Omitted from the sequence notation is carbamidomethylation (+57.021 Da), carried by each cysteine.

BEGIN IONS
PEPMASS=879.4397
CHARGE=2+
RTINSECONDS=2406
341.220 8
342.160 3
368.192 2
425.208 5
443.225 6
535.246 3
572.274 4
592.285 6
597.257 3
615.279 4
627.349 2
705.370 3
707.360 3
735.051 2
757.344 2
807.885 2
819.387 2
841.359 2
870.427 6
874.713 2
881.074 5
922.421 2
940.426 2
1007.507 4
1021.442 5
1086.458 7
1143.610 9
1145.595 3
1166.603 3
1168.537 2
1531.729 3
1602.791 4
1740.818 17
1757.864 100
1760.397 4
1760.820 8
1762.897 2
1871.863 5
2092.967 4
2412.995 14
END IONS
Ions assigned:
425.21: b5-H2O
443.23: b5
535.25: y5
592.29: y6
597.26: b7-H2O
615.28: b7
705.37: y7
870.43: precursor-H2O++
922.42: b10-H2O
940.43: b10
1143.61: y11
1166.60: b12
Sequences that fit:
1) GVANTGDPVEIIGMGAEK - probable
Modified residues: none | Bonds covered: 6 of 17 | Organism: Flavobacterium johnsoniae | Observed mass: 1756.865 Da | Residues whose order the peaks leave open: G1-T5, G6-D7, P8-E10, M14-K18

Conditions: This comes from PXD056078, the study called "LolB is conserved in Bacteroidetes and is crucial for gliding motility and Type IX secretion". Derived from Flavobacterium johnsoniae. Enzymatic digestion was performed using trypsin. Spectrometer: timsTOF Pro.